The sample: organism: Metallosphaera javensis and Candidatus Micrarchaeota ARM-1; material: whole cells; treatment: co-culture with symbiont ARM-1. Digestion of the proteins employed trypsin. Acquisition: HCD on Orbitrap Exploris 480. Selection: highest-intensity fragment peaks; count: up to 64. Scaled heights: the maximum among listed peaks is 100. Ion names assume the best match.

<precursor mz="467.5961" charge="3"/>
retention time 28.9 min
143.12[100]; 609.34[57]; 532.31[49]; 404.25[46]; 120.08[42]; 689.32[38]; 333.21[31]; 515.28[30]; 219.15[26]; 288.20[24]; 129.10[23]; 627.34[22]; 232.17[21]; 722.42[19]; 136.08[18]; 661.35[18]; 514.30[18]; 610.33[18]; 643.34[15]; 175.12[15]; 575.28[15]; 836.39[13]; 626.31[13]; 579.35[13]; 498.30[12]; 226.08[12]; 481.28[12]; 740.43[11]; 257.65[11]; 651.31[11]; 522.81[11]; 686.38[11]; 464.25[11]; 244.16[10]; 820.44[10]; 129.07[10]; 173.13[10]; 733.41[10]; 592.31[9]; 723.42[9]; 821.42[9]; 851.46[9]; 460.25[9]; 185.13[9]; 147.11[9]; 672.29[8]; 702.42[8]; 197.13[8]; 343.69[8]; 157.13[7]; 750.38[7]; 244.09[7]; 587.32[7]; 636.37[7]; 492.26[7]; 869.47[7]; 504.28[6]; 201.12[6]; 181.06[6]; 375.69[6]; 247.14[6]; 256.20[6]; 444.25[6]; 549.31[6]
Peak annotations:
232.17	y2
333.21	y3
404.25	y4
532.31	y5
661.35	y6
522.81	y9++
579.35	y10++
636.37	y11++
244.09	b2
627.34	b5
740.43	b6
869.47	b7
514.30	y5-H2O
515.28	y5-NH3
257.65	y5-H2O++
643.34	y6-H2O
226.08	b2-H2O
481.28	b4-H2O
609.34	b5-H2O
722.42	b6-H2O
851.46	b7-H2O
244.16	internal TK(+14.02)
256.20	internal LK(+14.02)
498.30	internal NLK(+14.02)Q
Call: ENLK(+14.02)QLEQATK(+14.02)A, 90%
Elemental formula: C60H105N17O21
Calculated mass: 1399.7671 Da
Explained intensity: 44%
Residues whose order the peaks leave open: K4-Q5, K11-A12